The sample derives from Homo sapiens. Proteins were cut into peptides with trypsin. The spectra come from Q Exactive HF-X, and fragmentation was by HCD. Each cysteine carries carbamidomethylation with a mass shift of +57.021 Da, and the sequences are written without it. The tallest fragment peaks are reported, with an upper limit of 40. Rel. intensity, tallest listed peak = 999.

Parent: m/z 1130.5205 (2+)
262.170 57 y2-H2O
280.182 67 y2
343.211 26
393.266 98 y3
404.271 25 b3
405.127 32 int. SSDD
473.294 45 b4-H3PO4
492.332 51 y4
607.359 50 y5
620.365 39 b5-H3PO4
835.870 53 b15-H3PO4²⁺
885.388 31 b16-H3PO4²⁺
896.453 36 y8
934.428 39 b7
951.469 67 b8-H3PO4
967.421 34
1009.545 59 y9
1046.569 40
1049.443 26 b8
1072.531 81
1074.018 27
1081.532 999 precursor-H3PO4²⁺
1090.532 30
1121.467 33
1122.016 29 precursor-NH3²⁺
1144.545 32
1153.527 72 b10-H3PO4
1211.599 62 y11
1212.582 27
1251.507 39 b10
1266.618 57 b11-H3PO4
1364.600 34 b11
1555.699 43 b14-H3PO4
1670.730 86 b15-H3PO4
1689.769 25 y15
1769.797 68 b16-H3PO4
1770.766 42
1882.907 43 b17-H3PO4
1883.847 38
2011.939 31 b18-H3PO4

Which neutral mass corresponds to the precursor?
The value is 2259.026 Da, the product of (m/z − 1.00728) and 2.

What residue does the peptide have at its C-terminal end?
That is lysine (K).

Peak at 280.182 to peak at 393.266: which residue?
Gap 113.084: leucine or isoleucine (L/I), residue mass 113.084.

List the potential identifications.
R(+6)QLS(ph)FSEDSDLSSDDVLEK(+4) (confident, 98%)

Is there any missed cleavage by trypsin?
The peptide contains none.

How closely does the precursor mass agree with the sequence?
Error +3.3 ppm vs. calculated m/z 1130.5167.

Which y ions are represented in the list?
y2, y3, y4, y5, y8, y9, y11 and y15.